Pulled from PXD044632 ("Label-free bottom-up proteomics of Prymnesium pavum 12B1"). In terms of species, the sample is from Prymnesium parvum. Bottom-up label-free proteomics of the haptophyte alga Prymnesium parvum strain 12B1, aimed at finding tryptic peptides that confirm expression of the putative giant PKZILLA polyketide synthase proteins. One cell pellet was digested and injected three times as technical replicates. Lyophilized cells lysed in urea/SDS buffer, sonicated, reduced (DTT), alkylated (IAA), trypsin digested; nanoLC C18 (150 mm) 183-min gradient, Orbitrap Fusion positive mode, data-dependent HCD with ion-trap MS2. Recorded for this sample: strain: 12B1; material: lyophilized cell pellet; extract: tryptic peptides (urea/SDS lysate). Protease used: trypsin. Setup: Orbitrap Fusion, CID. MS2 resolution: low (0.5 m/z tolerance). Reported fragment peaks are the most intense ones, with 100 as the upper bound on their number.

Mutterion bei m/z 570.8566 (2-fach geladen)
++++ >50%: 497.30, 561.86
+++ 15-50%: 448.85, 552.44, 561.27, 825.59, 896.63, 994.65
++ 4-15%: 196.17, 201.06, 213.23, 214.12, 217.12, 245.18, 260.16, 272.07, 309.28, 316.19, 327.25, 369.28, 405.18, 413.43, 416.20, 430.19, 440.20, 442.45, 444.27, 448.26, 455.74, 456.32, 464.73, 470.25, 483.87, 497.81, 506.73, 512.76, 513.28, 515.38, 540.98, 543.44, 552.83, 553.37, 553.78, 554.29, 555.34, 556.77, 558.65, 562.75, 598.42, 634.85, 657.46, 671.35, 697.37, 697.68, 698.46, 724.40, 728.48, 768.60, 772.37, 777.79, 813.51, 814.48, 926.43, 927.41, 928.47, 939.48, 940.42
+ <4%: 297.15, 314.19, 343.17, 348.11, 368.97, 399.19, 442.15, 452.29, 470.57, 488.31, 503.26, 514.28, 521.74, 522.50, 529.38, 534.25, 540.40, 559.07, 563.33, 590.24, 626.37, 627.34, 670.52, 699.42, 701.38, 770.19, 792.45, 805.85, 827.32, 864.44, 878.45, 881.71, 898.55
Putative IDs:
  FPAGAVKPLIK [99%]
Molecular formula: C56H93N13O12 | Calculated mass: 1139.7067 Da | Matched intensity: 42% | From protein: Peptidase A1 domain-containing protein (AB1Y20_018108, A0AB34JQ00) | Protein positions: 593-603 | Protein's organism: Prymnesium parvum | Measured neutral mass: 1139.699 Da | Stretches of unproven order: P8-L9
Peaks accounted for: a2 at 217.12, b2 at 245.18, y2 at 260.16, b3 at 316.19, b5 at 444.27, y9^2+ at 448.85, y4 at 470.25, y10^2+ at 497.30, b6 at 543.44, prec-18^2+ at 561.86, y5 at 598.42, b7 at 671.35, y7 at 768.60, y8 at 825.59, y9 at 896.63, b10 at 994.65